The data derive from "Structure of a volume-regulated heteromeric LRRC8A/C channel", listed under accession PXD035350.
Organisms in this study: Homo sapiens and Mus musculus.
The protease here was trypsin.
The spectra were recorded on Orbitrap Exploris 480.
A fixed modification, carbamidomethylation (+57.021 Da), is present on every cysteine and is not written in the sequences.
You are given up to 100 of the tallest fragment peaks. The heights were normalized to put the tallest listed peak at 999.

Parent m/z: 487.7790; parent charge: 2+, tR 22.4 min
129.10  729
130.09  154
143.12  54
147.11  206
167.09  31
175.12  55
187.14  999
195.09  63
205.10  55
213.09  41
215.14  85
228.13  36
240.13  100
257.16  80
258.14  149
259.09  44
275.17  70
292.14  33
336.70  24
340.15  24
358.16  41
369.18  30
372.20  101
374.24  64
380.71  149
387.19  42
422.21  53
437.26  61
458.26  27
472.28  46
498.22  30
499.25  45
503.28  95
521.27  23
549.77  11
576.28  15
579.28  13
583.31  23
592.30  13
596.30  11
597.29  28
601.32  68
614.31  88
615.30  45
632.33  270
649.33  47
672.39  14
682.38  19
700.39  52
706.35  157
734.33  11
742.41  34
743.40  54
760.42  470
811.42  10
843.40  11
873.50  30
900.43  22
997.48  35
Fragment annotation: 129.10: y_1-H2O, 130.09: y_1-NH3, 147.11: y_1, 187.14: a_2, 215.14: b_2, 228.13: internal VQ, 257.16: y_2-H2O, 258.14: y_2-NH3, 259.09: internal EE, 275.17: y_2, 340.15: internal EEV-H2O, 358.16: internal EEV, 369.18: internal KEE-H2O, 372.20: y_6-NH3²⁺, 374.24: y_3, 380.71: y_6²⁺, 387.19: internal KEE, 437.26: y_7²⁺, 472.28: b_4, 503.28: y_4, 583.31: b_5-H2O, 601.32: b_5, 614.31: y_5-H2O, 615.30: y_5-NH3, 632.33: y_5, 672.39: a_6, 682.38: b_6-H2O, 700.39: b_6, 742.41: y_6-H2O, 743.40: y_6-NH3, 760.42: y_6, 811.42: b_7-NH3, 873.50: y_7
Matches:
1. TLKEEVQK (high, 99%)
Elemental formula: C42H75N11O15; Error: -1.0 ppm; Explained intensity: 81%; Backbone bonds with an ion: 7 of 7; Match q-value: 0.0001; Residues the ladder does not order: none